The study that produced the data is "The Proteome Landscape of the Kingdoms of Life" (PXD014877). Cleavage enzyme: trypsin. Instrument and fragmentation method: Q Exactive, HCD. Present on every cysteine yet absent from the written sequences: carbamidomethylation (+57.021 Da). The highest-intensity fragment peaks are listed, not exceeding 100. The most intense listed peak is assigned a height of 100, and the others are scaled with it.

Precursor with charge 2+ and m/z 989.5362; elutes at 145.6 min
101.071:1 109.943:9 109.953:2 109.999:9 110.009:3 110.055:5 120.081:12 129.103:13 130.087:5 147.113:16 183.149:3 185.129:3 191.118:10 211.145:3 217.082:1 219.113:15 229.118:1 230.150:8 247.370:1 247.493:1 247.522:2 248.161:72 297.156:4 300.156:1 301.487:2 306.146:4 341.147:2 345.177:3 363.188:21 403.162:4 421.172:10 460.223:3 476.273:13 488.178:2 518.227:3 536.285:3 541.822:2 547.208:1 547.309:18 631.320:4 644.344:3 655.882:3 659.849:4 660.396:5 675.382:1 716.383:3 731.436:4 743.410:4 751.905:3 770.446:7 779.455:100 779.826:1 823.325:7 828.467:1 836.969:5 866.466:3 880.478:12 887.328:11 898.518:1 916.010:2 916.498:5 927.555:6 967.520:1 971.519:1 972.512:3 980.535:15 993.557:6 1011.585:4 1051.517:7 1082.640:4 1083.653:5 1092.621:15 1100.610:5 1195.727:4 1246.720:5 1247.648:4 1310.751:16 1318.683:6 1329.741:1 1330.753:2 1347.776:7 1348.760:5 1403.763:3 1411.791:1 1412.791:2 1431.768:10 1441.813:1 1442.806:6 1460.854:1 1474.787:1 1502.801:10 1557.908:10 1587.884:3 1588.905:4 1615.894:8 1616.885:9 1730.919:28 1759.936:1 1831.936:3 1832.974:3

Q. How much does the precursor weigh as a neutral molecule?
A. Mass (neutral) 1977.058 Da, computed as (m/z − 1.00728) × 2.

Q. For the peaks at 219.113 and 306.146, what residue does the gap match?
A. Peak-to-peak difference 87.033; matches serine (S), residue mass 87.032.

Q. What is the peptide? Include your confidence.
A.
1. FASDPITYRPVAIALDTK | 99%

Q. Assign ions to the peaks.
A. Imm-F = 120.081 | y1-H2O = 129.103 | y1-NH3 = 130.087 | y1 = 147.113 | internal PI-CO = 183.149 | internal AI = 185.129 | a2 = 191.118 | internal PI = 211.145 | internal DT = 217.082 | b2 = 219.113 | internal LD = 229.118 | y2-H2O = 230.150 | y2 = 248.161 | internal ALD = 300.156 | b3 = 306.146 | y3-H2O = 345.177 | y3 = 363.188 | b4-H2O = 403.162 | b4 = 421.172 | y4 = 476.273 | b5 = 518.227 | y5 = 547.309 | b6 = 631.320 | b12^2 = 659.849 | y6 = 660.396 | b13^2 = 716.383 | y7 = 731.436 | b14^2 = 751.905 | y14-H2O^2 = 770.446 | y14^2 = 779.455 | y15-NH3^2 = 828.467 | y15^2 = 836.969 | y16^2 = 880.478 | y17^2 = 916.010 | b17^2 = 916.498 | y9 = 927.555 | precursor-H2O^2 = 980.535 | b9 = 1051.517 | y10 = 1083.653 | y11 = 1246.720 | b11 = 1247.648 | b12 = 1318.683 | y12-H2O = 1329.741 | y12-NH3 = 1330.753 | y12 = 1347.776 | b13 = 1431.768 | y13 = 1460.854 | b14 = 1502.801 | y14 = 1557.908 | b15 = 1615.894 | b15 M+1 = 1616.885 | b16 = 1730.919

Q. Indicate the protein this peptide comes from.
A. Pyruvate kinase PKM (PKM, P00548, Gallus gallus), residues 97 to 114; the same sequence is also encoded elsewhere (other genes: 1).

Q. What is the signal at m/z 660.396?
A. The ion at m/z 660.396 is y6, corresponding to the last 6 residues (IALDTK), charge 1+.

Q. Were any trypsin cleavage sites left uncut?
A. Zero missed sites.

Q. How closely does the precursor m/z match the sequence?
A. Using the theoretical m/z of 989.5358, one obtains an error of +0.4 ppm.